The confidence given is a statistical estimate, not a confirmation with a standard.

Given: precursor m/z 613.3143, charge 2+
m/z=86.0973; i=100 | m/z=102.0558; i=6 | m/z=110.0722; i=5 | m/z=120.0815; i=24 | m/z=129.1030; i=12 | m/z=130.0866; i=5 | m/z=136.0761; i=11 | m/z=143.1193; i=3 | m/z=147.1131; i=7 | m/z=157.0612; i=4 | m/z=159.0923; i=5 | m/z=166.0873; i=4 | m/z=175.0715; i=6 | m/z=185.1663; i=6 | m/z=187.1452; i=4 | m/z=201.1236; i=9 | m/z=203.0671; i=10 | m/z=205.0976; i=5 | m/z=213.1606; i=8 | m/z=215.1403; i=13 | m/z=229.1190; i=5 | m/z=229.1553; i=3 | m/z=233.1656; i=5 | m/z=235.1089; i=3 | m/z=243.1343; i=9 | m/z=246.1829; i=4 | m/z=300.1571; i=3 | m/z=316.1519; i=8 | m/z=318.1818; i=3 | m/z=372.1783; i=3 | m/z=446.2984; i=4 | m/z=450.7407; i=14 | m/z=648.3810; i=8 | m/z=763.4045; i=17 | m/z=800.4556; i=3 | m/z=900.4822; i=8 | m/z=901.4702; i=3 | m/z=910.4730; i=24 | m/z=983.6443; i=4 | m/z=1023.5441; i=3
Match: SDIFDAMSLVK
P(correct): 99%
Runners-up: none
Theoretical neutral mass: 1224.6060 Da; Precursor error: +6.5 ppm; Explained intensity: 68%; Bonds covered: 7 of 10; Protein: Cyclic nucleotide-binding domain-containing protein (NEMVEDRAFT_v1g83866, A7RJW7); Protein positions: 140-150; Organism: Nematostella vectensis; Residues whose order the peaks leave open: S1-D2, A6-M7, S8-L9
Annotation:
m/z=86.0973; i=100; annotation=Imm-L/I | m/z=102.0558; i=6; annotation=unknown | m/z=110.0722; i=5; annotation=unknown | m/z=120.0815; i=24; annotation=Imm-F | m/z=129.1030; i=12; annotation=y1-H2O | m/z=130.0866; i=5; annotation=y1-NH3 | m/z=136.0761; i=11; annotation=unknown | m/z=143.1193; i=3; annotation=unknown | m/z=147.1131; i=7; annotation=y1 | m/z=157.0612; i=4; annotation=unknown | m/z=159.0923; i=5; annotation=unknown | m/z=166.0873; i=4; annotation=unknown | m/z=175.0715; i=6; annotation=a2 | m/z=185.1663; i=6; annotation=internal LV-CO | m/z=187.1452; i=4; annotation=unknown | m/z=201.1236; i=9; annotation=internal SL | m/z=203.0671; i=10; annotation=b2 | m/z=205.0976; i=5; annotation=unknown | m/z=213.1606; i=8; annotation=internal LV | m/z=215.1403; i=13; annotation=unknown | m/z=229.1190; i=5; annotation=internal DI | m/z=229.1553; i=3; annotation=y2-NH3 | m/z=233.1656; i=5; annotation=unknown | m/z=235.1089; i=3; annotation=unknown | m/z=243.1343; i=9; annotation=unknown | m/z=246.1829; i=4; annotation=y2 | m/z=300.1571; i=3; annotation=unknown | m/z=316.1519; i=8; annotation=b3 | m/z=318.1818; i=3; annotation=unknown | m/z=372.1783; i=3; annotation=unknown | m/z=446.2984; i=4; annotation=y4 | m/z=450.7407; i=14; annotation=unknown | m/z=648.3810; i=8; annotation=y6 | m/z=763.4045; i=17; annotation=y7 | m/z=800.4556; i=3; annotation=unknown | m/z=900.4822; i=8; annotation=unknown | m/z=901.4702; i=3; annotation=unknown | m/z=910.4730; i=24; annotation=y8 | m/z=983.6443; i=4; annotation=unknown | m/z=1023.5441; i=3; annotation=unknown

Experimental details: Organism: Nematostella vectensis. Proteins were cut into peptides with trypsin. These are HCD spectra acquired on Q Exactive.